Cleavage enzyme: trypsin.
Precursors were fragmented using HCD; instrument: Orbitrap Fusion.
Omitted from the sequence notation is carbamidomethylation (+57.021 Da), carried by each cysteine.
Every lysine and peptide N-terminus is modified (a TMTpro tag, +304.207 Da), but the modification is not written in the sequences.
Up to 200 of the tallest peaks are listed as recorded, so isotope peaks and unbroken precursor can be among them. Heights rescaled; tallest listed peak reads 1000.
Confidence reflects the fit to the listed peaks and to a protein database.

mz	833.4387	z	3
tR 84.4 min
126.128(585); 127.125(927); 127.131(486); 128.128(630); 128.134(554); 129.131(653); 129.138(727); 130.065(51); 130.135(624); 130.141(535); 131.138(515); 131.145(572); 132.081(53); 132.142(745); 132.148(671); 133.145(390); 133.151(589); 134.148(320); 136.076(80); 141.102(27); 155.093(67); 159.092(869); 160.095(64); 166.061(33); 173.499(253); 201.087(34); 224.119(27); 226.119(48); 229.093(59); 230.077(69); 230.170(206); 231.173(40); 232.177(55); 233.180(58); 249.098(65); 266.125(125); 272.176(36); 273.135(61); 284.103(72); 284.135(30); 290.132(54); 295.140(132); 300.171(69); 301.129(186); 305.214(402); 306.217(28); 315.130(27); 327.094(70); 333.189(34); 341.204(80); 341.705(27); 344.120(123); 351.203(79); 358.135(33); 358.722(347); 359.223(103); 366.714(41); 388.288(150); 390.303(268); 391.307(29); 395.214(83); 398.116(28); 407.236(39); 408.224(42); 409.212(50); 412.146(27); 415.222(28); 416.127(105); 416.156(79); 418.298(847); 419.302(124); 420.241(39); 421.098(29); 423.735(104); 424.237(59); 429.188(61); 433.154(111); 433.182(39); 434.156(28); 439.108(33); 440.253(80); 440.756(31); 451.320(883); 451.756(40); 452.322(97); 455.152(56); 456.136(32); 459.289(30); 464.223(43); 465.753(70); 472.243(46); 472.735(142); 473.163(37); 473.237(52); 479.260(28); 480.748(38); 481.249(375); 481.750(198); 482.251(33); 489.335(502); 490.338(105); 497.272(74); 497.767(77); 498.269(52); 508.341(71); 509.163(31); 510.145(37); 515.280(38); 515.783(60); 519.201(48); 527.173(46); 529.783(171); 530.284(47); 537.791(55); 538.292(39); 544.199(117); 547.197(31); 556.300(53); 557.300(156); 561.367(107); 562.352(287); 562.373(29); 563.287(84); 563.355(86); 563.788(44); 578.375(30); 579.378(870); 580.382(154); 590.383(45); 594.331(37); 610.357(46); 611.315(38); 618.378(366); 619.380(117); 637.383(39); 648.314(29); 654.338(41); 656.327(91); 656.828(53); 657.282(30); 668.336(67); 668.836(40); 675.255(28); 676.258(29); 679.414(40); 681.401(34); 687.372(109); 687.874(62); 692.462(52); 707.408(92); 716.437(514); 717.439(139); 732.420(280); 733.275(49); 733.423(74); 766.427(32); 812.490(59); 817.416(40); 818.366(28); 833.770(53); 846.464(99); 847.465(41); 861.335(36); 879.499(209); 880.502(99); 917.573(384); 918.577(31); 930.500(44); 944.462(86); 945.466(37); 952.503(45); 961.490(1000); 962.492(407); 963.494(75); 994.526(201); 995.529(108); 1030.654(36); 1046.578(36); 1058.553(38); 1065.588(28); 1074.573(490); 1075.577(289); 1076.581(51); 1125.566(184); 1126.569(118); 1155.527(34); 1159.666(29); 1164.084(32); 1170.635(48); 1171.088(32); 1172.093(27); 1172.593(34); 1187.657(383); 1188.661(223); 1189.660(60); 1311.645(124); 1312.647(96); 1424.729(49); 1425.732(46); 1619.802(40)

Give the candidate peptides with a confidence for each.
IAENNDLLWMDYHQK - 99%

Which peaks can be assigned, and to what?
126.128	reporter ion
127.125	reporter ion
127.131	reporter ion
128.128	reporter ion
128.134	reporter ion
129.131	reporter ion
129.138	reporter ion
130.135	reporter ion
130.141	reporter ion
131.138	reporter ion
131.145	reporter ion
132.142	reporter ion
132.148	reporter ion
133.145	reporter ion
133.151	reporter ion
134.148	reporter ion
136.076	imm(Y)
159.092	imm(W)
160.095	imm(W) 13C
201.087	int AE
229.093	int NN
230.077	int ND
266.125	int HQ
272.176	int LW-CO
273.135	int YH-CO
300.171	int LW
301.129	int YH
305.214	intact tag
306.217	intact tag 13C
315.130	int AEN
344.120	int NND
358.135	int ENN
358.722	y3++
359.223	y3++ 13C
390.303	a1
391.307	a1 13C
416.156	int DYH
418.298	b1
419.302	b1 13C
429.188	int YHQ
433.154	int WMD
434.156	int WMD 13C
440.253	y4++
440.756	y4++ 13C
451.320	y1
452.322	y1 13C
473.163	int ENND
489.335	b2
490.338	b2 13C
497.767	y5++
498.269	y5++ 13C
547.197	int MDYH
561.367	y2-H2O
562.352	y2-NH3
562.373	y2-H2O 13C
563.287	y6++
563.355	y2-NH3 13C
563.788	y6++ 13C
579.378	y2
580.382	y2 13C
590.383	a3
618.378	b3
619.380	b3 13C
656.327	y7++
656.828	y7++ 13C
716.437	y3
717.439	y3 13C
732.420	b4
733.423	b4 13C
846.464	b5
847.465	b5 13C
879.499	y4
880.502	y4 13C
944.462	b6-NH3
945.466	b6-NH3 13C
961.490	b6
962.492	b6 13C
963.494	b6 13C2
994.526	y5
995.529	y5 13C
1046.578	a7
1074.573	b7
1075.577	b7 13C
1076.581	b7 13C2
1125.566	y6
1126.569	y6 13C
1159.666	a8
1170.635	b8-NH3
1187.657	b8
1188.661	b8 13C
1189.660	b8 13C2
1311.645	y7
1312.647	y7 13C
1424.729	y8
1425.732	y8 13C
1619.802	b11

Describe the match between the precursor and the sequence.
The computed m/z is 833.4380; the error is therefore +0.9 ppm.

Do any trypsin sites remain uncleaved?
There are none.

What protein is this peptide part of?
Myc box-dependent-interacting protein 1 (Bin1, O08839), residues 103 to 117.